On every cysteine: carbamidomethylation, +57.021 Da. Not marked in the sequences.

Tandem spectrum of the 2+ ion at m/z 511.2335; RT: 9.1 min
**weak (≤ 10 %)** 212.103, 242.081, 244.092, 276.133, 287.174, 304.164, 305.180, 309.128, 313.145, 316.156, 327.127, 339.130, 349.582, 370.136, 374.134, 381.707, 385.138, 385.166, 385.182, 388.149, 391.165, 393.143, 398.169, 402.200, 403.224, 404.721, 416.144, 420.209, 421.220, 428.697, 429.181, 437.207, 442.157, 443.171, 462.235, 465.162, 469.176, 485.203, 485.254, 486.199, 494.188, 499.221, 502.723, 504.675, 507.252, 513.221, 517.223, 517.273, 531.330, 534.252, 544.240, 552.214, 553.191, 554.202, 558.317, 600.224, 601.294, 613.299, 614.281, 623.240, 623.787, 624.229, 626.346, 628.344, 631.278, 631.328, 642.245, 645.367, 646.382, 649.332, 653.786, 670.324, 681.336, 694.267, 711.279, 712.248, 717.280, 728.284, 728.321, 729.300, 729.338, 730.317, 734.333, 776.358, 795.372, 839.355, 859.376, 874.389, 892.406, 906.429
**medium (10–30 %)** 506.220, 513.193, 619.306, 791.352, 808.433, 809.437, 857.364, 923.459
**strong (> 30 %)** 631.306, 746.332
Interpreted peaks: 212.103 is internal PN, 244.092 is internal QD, 276.133 is b2, 287.174 is y3-18, 305.180 is y3, 316.156 is y6^2, 327.127 is internal DPN, 374.134 is b3-17, 388.149 is internal NDAS, 391.165 is b3, 398.169 is internal PNDA, 402.200 is y4-18, 420.209 is y4, 428.697 is y8-18^2, 429.181 is y8-17^2, 442.157 is internal DPND, 485.203 is internal PNDAS, 502.723 is precursor-17^2, 517.223 is y5-17, 534.252 is y5, 613.299 is y6-18, 614.281 is y6-17, 631.306 is y6, 717.280 is b6, 728.321 is y7-18, 729.300 is y7-17, 746.332 is y7, 857.364 is y8-17, 874.389 is y8
Rank 1: FQDPNDASK
Confidence in the match: 99%
Other candidates: nothing close
Formula: C43H64N12O17; Calculated monoisotopic mass: 1020.4512 Da; Mass error: +1.2 ppm; Order not shown by the fragments: A7-K9

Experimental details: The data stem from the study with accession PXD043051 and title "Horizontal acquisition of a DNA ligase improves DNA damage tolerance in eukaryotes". Source organism: Adineta vaga. The sample: material: whole animal soluble protein extract. Enzyme: trypsin. Acquisition instrument: timsTOF Pro.